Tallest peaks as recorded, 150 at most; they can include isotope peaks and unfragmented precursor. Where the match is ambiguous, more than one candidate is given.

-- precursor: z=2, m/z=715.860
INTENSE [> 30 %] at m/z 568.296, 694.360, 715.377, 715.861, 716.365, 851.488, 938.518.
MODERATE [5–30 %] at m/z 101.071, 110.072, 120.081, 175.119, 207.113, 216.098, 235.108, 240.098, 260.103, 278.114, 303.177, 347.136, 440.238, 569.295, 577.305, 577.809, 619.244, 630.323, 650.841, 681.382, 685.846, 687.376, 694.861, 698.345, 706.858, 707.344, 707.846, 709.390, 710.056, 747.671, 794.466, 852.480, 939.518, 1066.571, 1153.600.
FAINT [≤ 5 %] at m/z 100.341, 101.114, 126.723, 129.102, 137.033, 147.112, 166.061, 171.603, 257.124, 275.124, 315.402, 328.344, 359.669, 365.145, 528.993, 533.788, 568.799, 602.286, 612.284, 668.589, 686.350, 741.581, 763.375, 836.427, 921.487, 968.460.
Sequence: (+43.01)-SFSQSGLIQHQR (prob. 99%)
Modified residues: carbamylation on the N-terminus
Explained intensity: 69%
Organism: Homo sapiens
Order taken from the database: none
Labelled peaks:
101.071,immonium Q
110.072,immonium H
120.081,immonium F
175.119,y1+
207.113,int(FS-CO)
216.098,int(SQ)
235.108,int(FS)
260.103,b2-H2O+
278.114,b2+
303.177,y2+
347.136,b3-H2O+
365.145,b3+
440.238,y3+
533.788,y9++
568.296,y4+
569.295,y4+ isotope
577.305,y10++
577.809,y10++ isotope
619.244,b6-H2O+
650.841,y11++
681.382,y5+
706.858,precursor-H2O++
707.344,precursor-NH3++
707.846,precursor-NH3++ isotope
715.861,precursor++
716.365,precursor++ isotope
794.466,y6+
851.488,y7+
921.487,y8-NH3+
938.518,y8+
939.518,y8+ isotope
1066.571,y9+
1153.600,y10+

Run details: Biological source: Homo sapiens. The sample: strain: U2OS; material: cells; method: Q Exactive HF; fraction: F5. The sample was digested using trypsin. Tandem mass spectra were obtained by HCD.